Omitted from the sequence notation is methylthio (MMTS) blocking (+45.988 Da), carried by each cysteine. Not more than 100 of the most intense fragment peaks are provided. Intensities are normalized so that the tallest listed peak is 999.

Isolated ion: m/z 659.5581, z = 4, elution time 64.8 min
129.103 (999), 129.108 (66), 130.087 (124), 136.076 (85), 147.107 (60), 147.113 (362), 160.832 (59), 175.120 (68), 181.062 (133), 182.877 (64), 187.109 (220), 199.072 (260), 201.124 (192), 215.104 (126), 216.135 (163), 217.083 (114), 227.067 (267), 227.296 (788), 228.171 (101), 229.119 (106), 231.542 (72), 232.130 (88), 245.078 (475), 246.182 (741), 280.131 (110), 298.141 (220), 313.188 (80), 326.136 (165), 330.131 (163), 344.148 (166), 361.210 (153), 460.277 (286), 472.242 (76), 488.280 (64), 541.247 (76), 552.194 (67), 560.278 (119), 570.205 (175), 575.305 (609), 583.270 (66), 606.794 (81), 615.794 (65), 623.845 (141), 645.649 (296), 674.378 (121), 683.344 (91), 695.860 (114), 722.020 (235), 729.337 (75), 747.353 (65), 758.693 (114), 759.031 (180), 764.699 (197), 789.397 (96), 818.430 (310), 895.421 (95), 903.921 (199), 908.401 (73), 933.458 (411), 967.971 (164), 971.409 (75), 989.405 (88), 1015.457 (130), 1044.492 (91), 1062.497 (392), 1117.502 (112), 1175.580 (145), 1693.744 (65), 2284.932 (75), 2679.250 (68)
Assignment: EDVEDIKDDGESKIEN(+0.98)GSVDVDVK
Match confidence: 0.99
Elemental formula: C108H175N27O49
Theoretical neutral mass: 2634.2032 Da
Cleavages seen: 16 of 23
Order taken from the database: E1-D2, E4-D5, D8-E11, S12-K13, G17-S18
Peak labels: 129.103 is y1-H2O+, 130.087 is y1-NH3+, 147.113 is y1+, 187.109 is int SV, 201.124 is int VE-CO, 215.104 is int DV, 216.135 is int SK, 217.083 is a2+, 227.067 is b2-H2O+, 228.171 is y2-H2O+, 229.119 is int VE, 245.078 is b2+, 246.182 is y2+, 326.136 is b3-H2O+, 330.131 is int DVD, 344.148 is b3+, 361.210 is y3+, 460.277 is y4+, 472.242 is int DIKD, 570.205 is b5-H2O+, 575.305 is y5+, 645.649 is y18+++, 674.378 is y6+, 683.344 is y19+++, 695.860 is y13++, 764.699 is y21+++, 818.430 is y8+, 903.921 is y17++, 933.458 is y9+, 967.971 is y18++, 1044.492 is y10-H2O+, 1062.497 is y10+, 1175.580 is y11+

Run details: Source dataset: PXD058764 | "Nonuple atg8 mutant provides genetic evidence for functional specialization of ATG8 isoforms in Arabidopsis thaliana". The sample derives from Arabidopsis thaliana. Experimental condition: strain: Col-0; material: seedlings, 7-day-old; extract: streptavidin pull-down of biotinylated proteins, on-bead trypsin digest. Digestion enzyme: trypsin. Recorded with HCD fragmentation (instrument: Orbitrap Exploris 480).